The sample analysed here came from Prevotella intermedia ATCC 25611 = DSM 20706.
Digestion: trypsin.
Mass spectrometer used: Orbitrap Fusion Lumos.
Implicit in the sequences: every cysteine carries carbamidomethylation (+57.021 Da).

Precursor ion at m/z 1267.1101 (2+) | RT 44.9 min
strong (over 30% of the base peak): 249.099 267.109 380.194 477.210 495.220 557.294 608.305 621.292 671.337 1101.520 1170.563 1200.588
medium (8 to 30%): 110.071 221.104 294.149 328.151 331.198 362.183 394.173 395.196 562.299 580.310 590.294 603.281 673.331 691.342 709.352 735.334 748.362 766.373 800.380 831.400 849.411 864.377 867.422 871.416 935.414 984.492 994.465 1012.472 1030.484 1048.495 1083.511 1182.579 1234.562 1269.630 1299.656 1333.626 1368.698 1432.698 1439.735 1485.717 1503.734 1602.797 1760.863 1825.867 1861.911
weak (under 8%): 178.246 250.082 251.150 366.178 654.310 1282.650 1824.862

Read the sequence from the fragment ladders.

For the precursor at m/z 1267.1101 in charge state 2+, the neutral mass is 2532.206 Da.

y ladder, starting at 19.018 for water plus a proton, read from the C-terminus:
y2 294.149: +275.131 = a gap that may be F + Q, or K + M(+15.99) (this step gives no order)
y3 395.196: +101.047 = T
y5 621.292: +226.096 = a gap that may be E + P (this step gives no order)
y6 735.334: +114.042 = N
y7 864.377: +129.043 = E
y8 935.414: +71.037 = A
y9 1048.495: +113.081 = L/I
y ion 1234.562: +186.067 = a gap that may be W, or A + D, or E + G (this step gives no order)
y ion 1333.626: +99.064 = V
y ion 1432.698: +99.072 = V
y ion 1503.734: +71.036 = A
y ion 1824.862: +321.128 = a gap of unknown composition
Last y ion to whole peptide (MH+): 708.35 = a gap of unknown composition

For the b series, read from the N-terminus and start from a proton (1.007):
b2 267.109: +266.102 = a gap that may be E + H (this step gives no order)
b3 380.194: +113.085 = L/I
b4 495.220: +115.026 = D
b5 608.305: +113.085 = L/I
b6 709.352: +101.047 = T
b7 766.373: +57.021 = G
b8 867.422: +101.049 = T
b9 1030.484: +163.062 = Y
b10 1101.520: +71.036 = A
b11 1200.588: +99.068 = V
b12 1299.656: +99.068 = V
b ion 1485.717: +186.061 = a gap that may be W, or A + D, or E + G (this step gives no order)

These singly charged ions give only part of the sequence: [gap 266.102]LDLTGTYAVV[gap 186.061]LAEN[gap 226.096]T[gap 275.131]. Each L may be isoleucine.

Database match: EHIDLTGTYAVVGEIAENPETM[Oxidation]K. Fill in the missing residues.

- EH: calculated 266.102, observed 266.102
- GE: calculated 186.064, observed 186.061
- PE: calculated 226.095, observed 226.096
- M[Oxidation]K: calculated 275.130, observed 275.131
Calculated mass 2532.205 Da; observed 2532.206 Da.

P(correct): 99%
Matched peaks: 110.071: H immonium; 249.099: b2-H2O; 251.150: int HI; 267.109: b2; 294.149: y2; 328.151: int PET; 331.198: y3-CH4SO; 362.183: b3-H2O; 366.178: int HID; 380.194: b3; 395.196: y3; 477.210: b4-H2O; 495.220: b4; 557.294: y5-CH4SO; 580.310: a5; 590.294: b5-H2O; 603.281: y5-H2O; 608.305: b5; 621.292: y5; 671.337: y6-CH4SO; 691.342: b6-H2O; 709.352: b6; 735.334: y6; 748.362: b7-H2O; 766.373: b7; 800.380: y7-CH4SO; 849.411: b8-H2O; 864.377: y7; 867.422: b8; 871.416: y8-CH4SO; 935.414: y8; 1012.472: b9-H2O; 1030.484: b9; 1048.495: y9; 1083.511: b10-H2O; 1101.520: b10; 1170.563: y11-CH4SO; 1182.579: b11-H2O; 1200.588: b11; 1234.562: y11; 1269.630: y12-CH4SO; 1299.656: b12; 1333.626: y12; 1368.698: y13-CH4SO; 1432.698: y13; 1439.735: y14-CH4SO; 1485.717: b14; 1503.734: y14; 1602.797: y15-CH4SO; 1760.863: y17-CH4SO; 1824.862: y17; 1825.867: y17+i; 1861.911: y18-CH4SO